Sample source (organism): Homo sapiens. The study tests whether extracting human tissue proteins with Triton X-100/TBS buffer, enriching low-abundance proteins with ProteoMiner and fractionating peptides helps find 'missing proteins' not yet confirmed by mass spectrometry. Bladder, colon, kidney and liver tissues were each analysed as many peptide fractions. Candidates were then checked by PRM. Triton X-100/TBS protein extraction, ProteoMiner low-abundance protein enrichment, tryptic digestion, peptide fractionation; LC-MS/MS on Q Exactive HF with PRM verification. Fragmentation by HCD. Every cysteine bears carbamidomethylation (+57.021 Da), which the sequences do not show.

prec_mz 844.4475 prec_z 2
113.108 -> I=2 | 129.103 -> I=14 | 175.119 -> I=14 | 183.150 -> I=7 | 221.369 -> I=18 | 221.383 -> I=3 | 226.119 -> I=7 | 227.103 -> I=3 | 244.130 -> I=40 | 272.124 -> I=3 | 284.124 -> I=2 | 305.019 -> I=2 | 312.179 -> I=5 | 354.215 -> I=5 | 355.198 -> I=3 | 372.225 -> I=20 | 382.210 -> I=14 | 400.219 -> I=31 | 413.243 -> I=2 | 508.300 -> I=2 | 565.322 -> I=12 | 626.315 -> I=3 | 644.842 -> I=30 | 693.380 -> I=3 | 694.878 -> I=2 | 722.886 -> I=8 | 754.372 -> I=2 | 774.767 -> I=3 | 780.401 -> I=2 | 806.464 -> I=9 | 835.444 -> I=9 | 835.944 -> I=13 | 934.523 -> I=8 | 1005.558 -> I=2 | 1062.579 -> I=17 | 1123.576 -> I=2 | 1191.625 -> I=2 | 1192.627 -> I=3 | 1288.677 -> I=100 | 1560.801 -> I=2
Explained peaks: 175.12 (y1), 312.18 (y2), 508.30 (y4), 565.32 (y5), 693.38 (y6), 806.46 (y7), 934.52 (y8), 1005.56 (y9), 1062.58 (y10), 1191.63 (y11), 1288.68 (y12), 644.84 (y12(2+)), 722.89 (y14(2+)), 780.40 (y15(2+)), 244.13 (b2), 400.22 (b4), 626.32 (b6), 754.37 (b8), 1123.58 (b11), 226.12 (b2-H2O), 227.10 (b2-NH3), 284.12 (b3-NH3), 382.21 (b4-H2O), 372.23 (a4), 835.44 (prec-H2O(2+)), 272.12 (int(DGV)), 835.94 (prec-H2O(2+) iso1), 1192.63 (y11 iso1)
Hits:
- KDGVPEGAQLQGPVHR: 99%
Elemental formula: C72H118N24O23 | Theoretical neutral mass: 1686.8802 Da | Intensity explained: 85% | Observed mass: 1686.880 Da